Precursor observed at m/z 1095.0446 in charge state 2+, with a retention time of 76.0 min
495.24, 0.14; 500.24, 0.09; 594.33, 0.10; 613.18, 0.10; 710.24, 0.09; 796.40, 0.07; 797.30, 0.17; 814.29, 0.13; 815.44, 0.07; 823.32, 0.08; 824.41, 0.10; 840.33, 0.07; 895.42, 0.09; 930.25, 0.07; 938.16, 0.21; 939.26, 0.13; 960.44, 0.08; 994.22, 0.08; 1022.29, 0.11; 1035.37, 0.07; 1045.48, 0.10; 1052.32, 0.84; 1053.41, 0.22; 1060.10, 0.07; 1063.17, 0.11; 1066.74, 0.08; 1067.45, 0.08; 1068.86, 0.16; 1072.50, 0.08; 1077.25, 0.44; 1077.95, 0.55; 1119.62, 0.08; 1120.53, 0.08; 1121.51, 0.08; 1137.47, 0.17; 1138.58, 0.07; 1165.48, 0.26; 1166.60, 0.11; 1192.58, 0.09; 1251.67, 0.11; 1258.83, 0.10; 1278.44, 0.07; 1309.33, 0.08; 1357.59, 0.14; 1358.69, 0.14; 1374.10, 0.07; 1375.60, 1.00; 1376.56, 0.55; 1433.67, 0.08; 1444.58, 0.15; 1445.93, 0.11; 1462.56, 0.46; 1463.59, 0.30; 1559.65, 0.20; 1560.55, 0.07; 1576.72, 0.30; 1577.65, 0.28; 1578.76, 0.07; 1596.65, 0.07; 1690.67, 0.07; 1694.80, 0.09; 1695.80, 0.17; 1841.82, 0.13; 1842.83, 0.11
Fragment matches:
m/z 495.24: y4
m/z 594.33: y5
m/z 823.32: y7
m/z 938.16: y8
m/z 1052.32: y9
m/z 1165.48: y10
m/z 1278.44: y11
m/z 1375.60: y12
m/z 1462.56: y13
m/z 1576.72: y14
m/z 500.24: b5
m/z 613.18: b6
m/z 814.29: b8
m/z 1137.47: b11
m/z 1251.67: b12
m/z 1694.80: b16
m/z 1841.82: b17
m/z 1035.37: y9-NH3
m/z 1357.59: y12-H2O
m/z 1444.58: y13-H2O
m/z 1559.65: y14-NH3
m/z 710.24: b7-NH3
m/z 796.40: b8-H2O
m/z 797.30: b8-NH3
m/z 1119.62: b11-H2O
m/z 1120.53: b11-NH3
m/z 815.44: b8 isotope
m/z 939.26: y8 isotope
m/z 1053.41: y9 isotope
m/z 1138.58: b11 isotope
m/z 1166.60: y10 isotope
m/z 1376.56: y12 isotope
m/z 1560.55: y14-NH3 isotope
m/z 1842.83: b17 isotope
What it could be:
- AIEDALNSPLLNDNDVFNSK 99%
Modifications: none
Molecular formula: C94H149N25O35
Theoretical neutral mass: 2188.0648 Da
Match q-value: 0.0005
Measured neutral mass: 2188.075 Da
Residues the ladder does not order: A1-A5, N14-D15, N18-K20

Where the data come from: The enzyme used for digestion was trypsin. Recorded with CID fragmentation (instrument: LTQ Orbitrap Velos). Low-resolution MS/MS; allow 0.5 m/z on fragment masses.